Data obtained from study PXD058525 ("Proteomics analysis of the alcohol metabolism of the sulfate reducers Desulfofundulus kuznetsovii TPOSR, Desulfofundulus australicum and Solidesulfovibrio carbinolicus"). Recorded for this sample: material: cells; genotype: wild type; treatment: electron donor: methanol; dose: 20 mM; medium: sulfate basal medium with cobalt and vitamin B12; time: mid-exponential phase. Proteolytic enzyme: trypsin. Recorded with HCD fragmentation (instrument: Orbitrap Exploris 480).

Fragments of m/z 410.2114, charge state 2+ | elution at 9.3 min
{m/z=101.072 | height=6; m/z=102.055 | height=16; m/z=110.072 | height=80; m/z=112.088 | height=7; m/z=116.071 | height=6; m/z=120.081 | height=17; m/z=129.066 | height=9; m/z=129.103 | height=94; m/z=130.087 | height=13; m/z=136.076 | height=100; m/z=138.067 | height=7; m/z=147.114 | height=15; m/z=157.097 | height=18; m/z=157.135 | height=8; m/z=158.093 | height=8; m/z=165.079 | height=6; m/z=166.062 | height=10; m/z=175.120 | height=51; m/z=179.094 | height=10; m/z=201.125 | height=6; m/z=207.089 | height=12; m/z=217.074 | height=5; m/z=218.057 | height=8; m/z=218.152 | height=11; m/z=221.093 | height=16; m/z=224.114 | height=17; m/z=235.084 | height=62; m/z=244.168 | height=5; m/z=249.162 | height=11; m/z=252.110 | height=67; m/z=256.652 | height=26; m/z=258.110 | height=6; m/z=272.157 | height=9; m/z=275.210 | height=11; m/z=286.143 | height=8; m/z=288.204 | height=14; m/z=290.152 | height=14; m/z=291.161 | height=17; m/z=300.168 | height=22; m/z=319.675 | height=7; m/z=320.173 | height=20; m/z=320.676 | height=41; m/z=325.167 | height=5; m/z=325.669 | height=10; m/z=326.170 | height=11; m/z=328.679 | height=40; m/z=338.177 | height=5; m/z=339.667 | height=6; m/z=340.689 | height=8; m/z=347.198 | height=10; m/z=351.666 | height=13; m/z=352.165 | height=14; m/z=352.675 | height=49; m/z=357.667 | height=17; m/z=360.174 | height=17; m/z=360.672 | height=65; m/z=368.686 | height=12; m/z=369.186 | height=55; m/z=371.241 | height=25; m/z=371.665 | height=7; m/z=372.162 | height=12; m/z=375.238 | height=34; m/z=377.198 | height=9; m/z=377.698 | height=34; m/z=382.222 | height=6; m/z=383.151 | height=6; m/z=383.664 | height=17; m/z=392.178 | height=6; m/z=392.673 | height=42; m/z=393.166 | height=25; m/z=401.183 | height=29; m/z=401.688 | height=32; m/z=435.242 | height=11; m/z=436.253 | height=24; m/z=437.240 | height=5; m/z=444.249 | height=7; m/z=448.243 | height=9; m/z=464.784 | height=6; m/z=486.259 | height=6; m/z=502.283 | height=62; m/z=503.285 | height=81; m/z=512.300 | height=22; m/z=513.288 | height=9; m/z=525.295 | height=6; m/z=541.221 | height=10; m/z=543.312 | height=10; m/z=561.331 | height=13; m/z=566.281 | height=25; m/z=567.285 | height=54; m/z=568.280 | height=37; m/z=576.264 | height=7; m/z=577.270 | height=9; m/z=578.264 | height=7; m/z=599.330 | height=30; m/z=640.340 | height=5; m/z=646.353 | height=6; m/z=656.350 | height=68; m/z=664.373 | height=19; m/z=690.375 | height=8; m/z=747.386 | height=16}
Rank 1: YGSHSLR - 99%
Chemical formula: C35H54N12O11 | Theoretical neutral mass: 818.4035 Da | Matched intensity: 26% | Bond coverage: 6 of 6 | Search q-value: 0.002 | Neutral mass: 818.408 Da | Specificity: one end was not made by the enzyme
Annotation: 110.07 immonium H; 112.09 immonium R-NH3; 136.08 immonium Y; 158.09 y1-NH3; 175.12 y1; 221.09 b2; 256.65 y4 2+; 288.20 y2; 291.16 y5-H2O 2+; 300.17 y5 2+; 319.68 y6-H2O 2+; 328.68 y6 2+; 375.24 y3; 512.30 y4; 599.33 y5; 656.35 y6